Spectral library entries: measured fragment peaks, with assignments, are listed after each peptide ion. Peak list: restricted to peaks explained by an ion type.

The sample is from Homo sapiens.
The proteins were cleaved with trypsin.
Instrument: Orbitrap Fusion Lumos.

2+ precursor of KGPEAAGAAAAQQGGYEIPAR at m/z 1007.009
175.118 <288> (y1);
227.102 <172> (int(PE));
284.121 <154> (int(GPE));
343.209 <502> (y3);
355.160 <178> (int(GPEA));
456.293 <199> (y4);
554.293 <231> (b6);
682.357 <266> (b8);
753.388 <171> (b9);
824.428 <255> (b10);
862.446 <314> (y8);
990.490 <408> (y9);
997.994 <224> (parent-H2O++);
998.505 <306> (parent-NH3++);
1118.558 <239> (y10);
1189.595 <690> (y11);
1208.609 <184> (b14);
1260.636 <725> (y12);
1331.669 <739> (y13);
1402.717 <190> (y14);
1459.727 <1000> (y15);
1530.764 <730> (y16);
1601.797 <412> (y17);
1884.919 <212> (y20)
Confidence: 99%